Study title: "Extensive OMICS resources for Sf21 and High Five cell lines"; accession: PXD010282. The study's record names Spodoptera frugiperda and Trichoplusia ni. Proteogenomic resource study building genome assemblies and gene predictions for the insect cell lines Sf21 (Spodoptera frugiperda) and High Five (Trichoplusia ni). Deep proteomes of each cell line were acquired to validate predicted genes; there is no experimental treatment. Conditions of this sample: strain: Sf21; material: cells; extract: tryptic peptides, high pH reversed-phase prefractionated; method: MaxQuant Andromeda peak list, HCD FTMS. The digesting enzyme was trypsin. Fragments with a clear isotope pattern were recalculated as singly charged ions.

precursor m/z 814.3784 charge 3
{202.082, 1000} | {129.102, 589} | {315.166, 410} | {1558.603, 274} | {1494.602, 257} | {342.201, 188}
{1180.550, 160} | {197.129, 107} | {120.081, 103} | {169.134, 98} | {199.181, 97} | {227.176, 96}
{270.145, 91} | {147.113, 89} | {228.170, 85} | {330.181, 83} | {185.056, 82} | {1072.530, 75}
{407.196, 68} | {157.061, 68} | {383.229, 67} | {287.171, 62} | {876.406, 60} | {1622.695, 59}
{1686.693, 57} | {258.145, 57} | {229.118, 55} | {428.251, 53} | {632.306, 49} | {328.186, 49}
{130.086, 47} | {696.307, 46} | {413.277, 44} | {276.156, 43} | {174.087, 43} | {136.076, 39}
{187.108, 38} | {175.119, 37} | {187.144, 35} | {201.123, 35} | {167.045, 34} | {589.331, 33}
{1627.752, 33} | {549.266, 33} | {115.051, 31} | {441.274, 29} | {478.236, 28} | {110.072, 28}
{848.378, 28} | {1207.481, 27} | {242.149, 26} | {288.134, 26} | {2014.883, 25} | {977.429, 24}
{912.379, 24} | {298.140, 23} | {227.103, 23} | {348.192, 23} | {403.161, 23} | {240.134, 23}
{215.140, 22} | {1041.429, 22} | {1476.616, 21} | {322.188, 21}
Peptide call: SNIILDVKPW[Trp->Kynurenin]DDETDM[Oxidation]AAMEK, strong, 85% or another sequence or form, very weak, 15%
Theoretical neutral mass: 2440.1138 Da
Error: -0.2 ppm
Observed mass: 2440.113 Da
Residues whose order the peaks leave open: S1-N2, L5-V7, P9-D12, T14-D15
Fragment annotation: b2 at 202.082; y1-H2O at 129.102; b3 at 315.166; y13 at 1558.603; y13-CH4SO at 1494.602; int(ILD) at 342.201; int(II-CO) at 199.181; int(II) at 227.176; y1 at 147.113; int(VK) at 228.170; b2-NH3 at 185.056; y3 at 407.196; a3 at 287.171; y14-CH4SO at 1622.695; y14 at 1686.693; y2-H2O at 258.145; int(LD) at 229.118; b4 at 428.251; y6-CH4SO at 632.306; int(LDV) at 328.186; y1-NH3 at 130.086; y6 at 696.307; y2 at 276.156; a2 at 174.087; int(LD-CO) at 201.123; y5 at 549.266; int(ILDV) at 441.274; y4 at 478.236; y8-CH4SO at 848.378; y11-CH4SO at 1207.481; int(PW[Trp->Kynurenin]) at 288.134; y9-CH4SO at 977.429; y8 at 912.379; b3-NH3 at 298.140; int(PW[Trp->Kynurenin]D) at 403.161; y9 at 1041.429